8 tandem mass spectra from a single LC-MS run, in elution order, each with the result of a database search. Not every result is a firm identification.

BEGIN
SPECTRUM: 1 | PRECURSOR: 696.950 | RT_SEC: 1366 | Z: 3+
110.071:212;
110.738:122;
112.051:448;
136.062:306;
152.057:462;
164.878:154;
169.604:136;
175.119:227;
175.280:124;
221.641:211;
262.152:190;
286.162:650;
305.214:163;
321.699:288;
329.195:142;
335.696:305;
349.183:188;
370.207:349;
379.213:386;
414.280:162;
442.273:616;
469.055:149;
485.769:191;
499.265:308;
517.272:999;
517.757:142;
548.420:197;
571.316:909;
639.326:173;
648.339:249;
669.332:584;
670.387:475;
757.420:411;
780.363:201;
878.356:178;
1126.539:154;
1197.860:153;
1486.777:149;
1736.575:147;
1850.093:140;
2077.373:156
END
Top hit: (tmtpro)-HEVSAS(ph)TQS(ph)T(ph)PASSR
Est. probability: 40%
Could also be: (tmtpro)-HEVSAS(ph)T(ph)QST(ph)PASSR, 20%; (tmtpro)-HEVSAST(ph)QS(ph)T(ph)PASSR, 20%; (tmtpro)-HEVSAS(ph)T(ph)QS(ph)TPASSR, 10%
The fragments leave the site open.
Species: Homo sapiens; Neutral mass: 2087.828 Da
Explained peaks for the leading candidate: Imm-H (110.071); y1 (175.119); b1++ (221.641); y2 (262.152); b2++ (286.162); tag ion (305.214); b3++ (335.696); y3 (349.183); b4-H2O++ (370.207); b4++ (379.213); a1 (414.280); b1 (442.273); y5-H2O (499.265); y5 (517.272); b2 (571.316); b3 (670.387); b4 (757.420)

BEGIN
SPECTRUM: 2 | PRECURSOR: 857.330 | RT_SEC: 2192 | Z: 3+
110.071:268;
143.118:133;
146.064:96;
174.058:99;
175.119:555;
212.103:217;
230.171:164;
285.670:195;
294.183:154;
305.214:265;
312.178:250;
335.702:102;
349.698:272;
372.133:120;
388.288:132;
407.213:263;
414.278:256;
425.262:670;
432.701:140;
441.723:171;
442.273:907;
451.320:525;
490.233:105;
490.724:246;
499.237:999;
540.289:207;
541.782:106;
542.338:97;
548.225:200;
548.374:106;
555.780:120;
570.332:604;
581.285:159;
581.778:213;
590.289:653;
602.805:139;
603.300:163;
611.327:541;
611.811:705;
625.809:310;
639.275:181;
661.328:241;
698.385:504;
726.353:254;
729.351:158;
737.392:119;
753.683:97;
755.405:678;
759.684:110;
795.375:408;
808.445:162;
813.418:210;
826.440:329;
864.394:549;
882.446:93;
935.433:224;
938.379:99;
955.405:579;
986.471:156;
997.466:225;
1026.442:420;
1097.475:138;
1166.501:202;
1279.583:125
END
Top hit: (tmtpro)-HQQDS(ph)DLS(ph)AAC(cam)S(ph)DADLHR
Est. probability: 99%
Could also be: nothing close
Theoretical neutral mass: 2568.9668 Da; Matched intensity: 55%; Bonds covered: 11 of 17; Species: Homo sapiens; Neutral mass: 2568.968 Da
Explained peaks: Imm-H (110.071); y1 (175.119); b2++ (285.670); tag ion (305.214); y2 (312.178); b3++ (349.698); b4++ (407.213); a1 (414.278); y3 (425.262); b5-H3PO4++ (441.723); b1 (442.273); b6-H3PO4++ (499.237); y4 (540.289); a2 (542.338); b6++ (548.225); b7-H3PO4++ (555.780); b2 (570.332); y5 (611.327); b8-H3PO4++ (639.275); b3 (698.385); y6 (726.353); y7-H3PO4 (795.375); b4 (813.418); b5-H3PO4 (882.446); y8-H3PO4 (955.405); b6-H3PO4 (997.466); y9-H3PO4 (1026.442); y10-H3PO4 (1097.475)

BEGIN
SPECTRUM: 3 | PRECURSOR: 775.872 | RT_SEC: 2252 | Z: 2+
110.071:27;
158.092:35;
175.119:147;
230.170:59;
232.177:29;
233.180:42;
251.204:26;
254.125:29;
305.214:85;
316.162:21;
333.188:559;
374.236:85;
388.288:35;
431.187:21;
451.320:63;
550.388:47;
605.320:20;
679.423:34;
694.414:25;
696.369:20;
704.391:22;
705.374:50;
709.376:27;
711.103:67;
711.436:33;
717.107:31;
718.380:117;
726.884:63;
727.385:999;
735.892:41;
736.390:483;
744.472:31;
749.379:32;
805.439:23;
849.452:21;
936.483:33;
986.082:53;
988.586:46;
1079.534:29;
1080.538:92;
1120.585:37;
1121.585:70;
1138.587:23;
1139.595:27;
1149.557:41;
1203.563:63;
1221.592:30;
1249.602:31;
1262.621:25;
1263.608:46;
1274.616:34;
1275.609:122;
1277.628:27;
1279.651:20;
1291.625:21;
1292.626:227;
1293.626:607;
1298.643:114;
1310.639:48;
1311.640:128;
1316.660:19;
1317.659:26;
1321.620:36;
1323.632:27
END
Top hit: (tmtpro)-S(ph)GSSVTSLDGTR
Est. probability: 95%
Could also be: nothing close
Theoretical neutral mass: 1549.7310 Da; Matched intensity: 20%; Bonds covered: 4 of 11; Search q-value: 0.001; Species: Homo sapiens; Neutral mass: 1549.729 Da
Explained peaks: y1-NH3 (158.092); y1 (175.119); tag ion (305.214); y3-NH3 (316.162); y3 (333.188); y4-NH3 (431.187); b4-H3PO4 (605.320); b5-H3PO4 (704.391); precursor-H3PO4++ (726.884); y7 (749.379); b6-H3PO4 (805.439); y11 (1079.534); b9-H3PO4 (1120.585)

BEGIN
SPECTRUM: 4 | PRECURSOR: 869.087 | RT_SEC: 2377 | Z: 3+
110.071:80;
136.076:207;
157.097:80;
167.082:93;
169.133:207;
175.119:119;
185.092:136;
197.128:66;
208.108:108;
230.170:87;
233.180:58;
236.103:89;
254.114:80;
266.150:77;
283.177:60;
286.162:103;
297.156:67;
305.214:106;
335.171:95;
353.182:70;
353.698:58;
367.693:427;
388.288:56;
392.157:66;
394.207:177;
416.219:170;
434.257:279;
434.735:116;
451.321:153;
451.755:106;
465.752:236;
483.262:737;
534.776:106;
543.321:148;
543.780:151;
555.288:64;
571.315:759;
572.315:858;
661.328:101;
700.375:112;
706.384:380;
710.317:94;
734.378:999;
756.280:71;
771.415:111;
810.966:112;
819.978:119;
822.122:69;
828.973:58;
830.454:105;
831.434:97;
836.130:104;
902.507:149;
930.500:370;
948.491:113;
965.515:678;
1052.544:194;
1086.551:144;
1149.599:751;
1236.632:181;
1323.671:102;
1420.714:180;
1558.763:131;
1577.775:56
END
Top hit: (tmtpro)-EHYPVSS(ph)PSSPSPPAQPGGVSR picked at isotope +1
Est. probability: 85%
Could also be: (tmtpro)-EHYPVS(ph)SPSSPSPPAQPGGVSR picked at isotope +1, 10%
The fragments leave the site open.
Theoretical neutral mass: 2603.2342 Da; Matched intensity: 82%; Bonds covered: 16 of 21; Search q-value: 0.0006; Species: Homo sapiens; Neutral mass: 2604.239 Da (M+1 peak)
Explained peaks for the leading candidate: Imm-H (110.071); Imm-Y (136.076); internal GV (157.097); internal PS-H2O (167.082); internal PV-CO (169.133); y1 (175.119); internal PS (185.092); internal PV (197.128); internal PPA (266.150); b2++ (286.162); internal PAQ (297.156); tag ion (305.214); internal SPPA (353.182); b3++ (367.693); internal PPAQ (394.207); b4++ (416.219); b1 (434.257); y9++ (434.735); b5++ (465.752); y10++ (483.262); a2 (543.321); b7-H3PO4++ (543.780); y6-NH3 (555.288); b2 (571.315); y6 (572.315); y7 (700.375); a3 (706.384); b3 (734.378); y8 (771.415); b4 (831.434); a5 (902.507); b5 (930.500); y10-NH3 (948.491); y10 (965.515); y11 (1052.544); b7-H3PO4 (1086.551); y12 (1149.599); y13 (1236.632); y14 (1323.671); y15 (1420.714)

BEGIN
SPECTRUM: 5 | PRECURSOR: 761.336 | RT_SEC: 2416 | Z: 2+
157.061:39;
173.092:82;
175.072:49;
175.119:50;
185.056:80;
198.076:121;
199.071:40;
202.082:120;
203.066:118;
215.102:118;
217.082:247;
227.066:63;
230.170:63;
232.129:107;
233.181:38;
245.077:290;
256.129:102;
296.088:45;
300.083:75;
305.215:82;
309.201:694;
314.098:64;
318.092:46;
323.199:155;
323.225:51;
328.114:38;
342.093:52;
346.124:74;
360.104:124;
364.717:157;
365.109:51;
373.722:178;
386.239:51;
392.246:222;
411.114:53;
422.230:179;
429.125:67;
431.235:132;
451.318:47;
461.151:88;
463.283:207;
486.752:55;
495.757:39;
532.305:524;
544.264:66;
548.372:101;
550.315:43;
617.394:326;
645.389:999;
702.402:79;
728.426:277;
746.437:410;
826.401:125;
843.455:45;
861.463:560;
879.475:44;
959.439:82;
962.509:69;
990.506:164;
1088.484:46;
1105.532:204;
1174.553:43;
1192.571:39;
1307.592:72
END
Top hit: (tmtpro)-SAS(ph)ITDEDSNV
Est. probability: 98%
Could also be: nothing close
Theoretical neutral mass: 1520.6568 Da; Matched intensity: 58%; Bonds covered: 5 of 10; Species: Homo sapiens; Neutral mass: 1520.657 Da
Explained peaks: internal DS-CO (175.072); internal DS-H2O (185.056); internal TD-H2O (199.071); internal SN (202.082); internal DS (203.066); y2-NH3 (215.102); internal TD (217.082); internal DE-H2O (227.066); y2 (232.129); internal DE (245.077); tag ion (305.215); internal TDE-H2O (328.114); internal DED-H2O (342.093); internal TDE (346.124); internal DED (360.104); b1 (392.246); internal TDED (461.151); b2 (463.283); b3-H3PO4 (532.305); b4-H3PO4 (645.389); b5-H3PO4 (746.437); b5-H2O (826.401); b6-H3PO4 (861.463); b6 (959.439); b7-H3PO4 (990.506); b7 (1088.484); b8-H3PO4 (1105.532); b9-H3PO4 (1192.571)

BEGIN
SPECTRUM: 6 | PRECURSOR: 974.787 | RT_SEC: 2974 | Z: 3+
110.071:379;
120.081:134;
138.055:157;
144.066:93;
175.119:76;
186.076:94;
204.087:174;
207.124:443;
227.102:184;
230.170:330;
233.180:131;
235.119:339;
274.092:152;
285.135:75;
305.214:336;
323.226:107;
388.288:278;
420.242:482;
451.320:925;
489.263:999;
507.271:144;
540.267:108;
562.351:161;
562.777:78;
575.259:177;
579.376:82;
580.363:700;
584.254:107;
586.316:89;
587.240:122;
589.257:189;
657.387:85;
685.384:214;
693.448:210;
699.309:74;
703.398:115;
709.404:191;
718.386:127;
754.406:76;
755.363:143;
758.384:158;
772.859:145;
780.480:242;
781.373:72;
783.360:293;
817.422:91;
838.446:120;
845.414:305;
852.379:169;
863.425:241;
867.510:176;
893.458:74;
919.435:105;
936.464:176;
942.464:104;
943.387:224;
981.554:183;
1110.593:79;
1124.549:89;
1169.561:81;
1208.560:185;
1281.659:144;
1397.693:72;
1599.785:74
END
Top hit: (tmtpro)-DS(ph)PVC(cam)PHFTTN(deam)GNENSSIEK(tmtpro)
Est. probability: 85%
Could also be: nothing close
Theoretical neutral mass: 2921.3400 Da; Matched intensity: 62%; Bonds covered: 13 of 19; Species: Homo sapiens; Neutral mass: 2921.339 Da
Explained peaks: Imm-H (110.071); Imm-F (120.081); internal PH-CO (207.124); internal PH (235.119); internal HF (285.135); tag ion (305.214); b1 (420.242); y1 (451.320); b2-H3PO4 (489.263); b7-H3PO4++ (540.267); y2-H2O (562.351); y2 (580.363); b3-H3PO4 (586.316); b2 (587.240); b7++ (589.257); b4-H3PO4 (685.384); y3 (693.448); internal PHFTTN(deam) (699.309); a4 (755.363); y4 (780.480); b4 (783.360); b5-H3PO4 (845.414); y5 (867.510); b6-H3PO4 (942.464); b5 (943.387); y6 (981.554); y7 (1110.593); y9 (1281.659)

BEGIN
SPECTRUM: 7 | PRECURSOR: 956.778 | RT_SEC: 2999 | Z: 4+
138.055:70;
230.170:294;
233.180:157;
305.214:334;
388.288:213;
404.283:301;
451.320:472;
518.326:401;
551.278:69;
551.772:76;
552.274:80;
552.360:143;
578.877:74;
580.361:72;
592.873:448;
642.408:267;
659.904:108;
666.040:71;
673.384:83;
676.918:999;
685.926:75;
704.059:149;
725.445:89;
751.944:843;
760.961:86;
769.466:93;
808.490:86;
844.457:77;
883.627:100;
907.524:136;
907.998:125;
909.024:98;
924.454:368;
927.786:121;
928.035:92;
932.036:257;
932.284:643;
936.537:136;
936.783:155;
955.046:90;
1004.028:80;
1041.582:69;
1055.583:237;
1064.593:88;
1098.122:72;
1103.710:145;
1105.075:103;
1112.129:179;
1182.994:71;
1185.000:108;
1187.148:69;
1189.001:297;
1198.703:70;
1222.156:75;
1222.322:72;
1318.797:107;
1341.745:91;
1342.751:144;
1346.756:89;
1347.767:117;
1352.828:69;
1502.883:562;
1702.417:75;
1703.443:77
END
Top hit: (tmtpro)-VNPHK(tmtpro)VS(ph)PASSVDSNIPSSQGYK(tmtpro)K(tmtpro) picked at isotope +1
Est. probability: 99%
Could also be: nothing close
Theoretical neutral mass: 3822.0823 Da; Matched intensity: 63%; Bonds covered: 12 of 23; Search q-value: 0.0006; Species: Homo sapiens; Neutral mass: 3823.083 Da (M+1 peak)
Explained peaks: tag ion (305.214); b1 (404.283); y1 (451.320); b2 (518.326); y4++ (552.360); b5++ (592.873); b6++ (642.408); y6++ (659.904); b7-H3PO4++ (676.918); b8-H3PO4++ (725.445); y8++ (751.944); b9-H3PO4++ (760.961); y9++ (808.490); b10-H2O++ (844.457); y2 (883.627); y11++ (909.024); precursor-H3PO4++++ (932.036); precursor-H3PO4++++ 13C (932.284); b13-H3PO4++ (955.046); b13++ (1004.028); b15-H3PO4++ (1055.583); y4 (1103.710); b16-H3PO4++ (1112.129); y17++ (1187.148); y6 (1318.797); b7-H3PO4 (1352.828); y8 (1502.883)

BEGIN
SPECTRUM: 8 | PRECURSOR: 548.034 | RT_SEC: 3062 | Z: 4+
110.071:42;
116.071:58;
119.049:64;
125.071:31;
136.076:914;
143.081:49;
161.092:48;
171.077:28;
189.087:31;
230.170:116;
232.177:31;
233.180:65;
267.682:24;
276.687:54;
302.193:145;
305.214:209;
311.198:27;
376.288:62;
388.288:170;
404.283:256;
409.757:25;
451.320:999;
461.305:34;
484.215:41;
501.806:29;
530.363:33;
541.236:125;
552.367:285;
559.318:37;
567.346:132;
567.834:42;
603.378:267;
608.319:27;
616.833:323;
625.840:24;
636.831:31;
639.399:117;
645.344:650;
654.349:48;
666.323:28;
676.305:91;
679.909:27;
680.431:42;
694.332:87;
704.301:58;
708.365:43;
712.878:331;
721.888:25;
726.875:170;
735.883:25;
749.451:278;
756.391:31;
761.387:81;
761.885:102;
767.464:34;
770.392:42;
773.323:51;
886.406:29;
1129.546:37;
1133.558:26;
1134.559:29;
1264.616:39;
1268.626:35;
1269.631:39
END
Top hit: (tmtpro)-VYLS(ph)PRDDGYSTK(tmtpro)
Est. probability: 99%
Could also be: nothing close
Theoretical neutral mass: 2188.1062 Da; Matched intensity: 68%; Bonds covered: 7 of 12; Neutral mass: 2188.107 Da
Explained peaks: Imm-Y (136.076); internal ST-CO (161.092); internal ST-H2O (171.077); internal ST (189.087); y2-H2O++ (267.682); y2++ (276.687); tag ion (305.214); y3-H2O++ (311.198); a1 (376.288); b1 (404.283); y1 (451.320); internal PRDD (484.215); b6-H3PO4++ (501.806); internal PRDDG (541.236); y2 (552.367); b7-H3PO4++ (559.318); b2 (567.346); b8-H3PO4++ (616.833); y3 (639.399); b9-H3PO4++ (645.344); b3 (680.431); b9++ (694.332); internal PRDDGY (704.301); b10-H3PO4++ (726.875); b4-H3PO4 (749.451); b11-H3PO4++ (770.392)

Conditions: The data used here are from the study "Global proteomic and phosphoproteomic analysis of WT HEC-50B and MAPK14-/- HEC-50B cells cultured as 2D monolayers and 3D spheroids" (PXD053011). Source species: Homo sapiens. Conditions of this sample: strain: HEC-50B; material: cells; time: 12 days culture; extract: phosphopeptides (Fe-NTA enrichment); mixed conditions: wild type and MAPK14 knockout, 2D monolayer and 3D spheroid; fraction: 1. The enzyme used for digestion was trypsin. The fragmentation method was HCD, and the measurements were made on Orbitrap Exploris 480.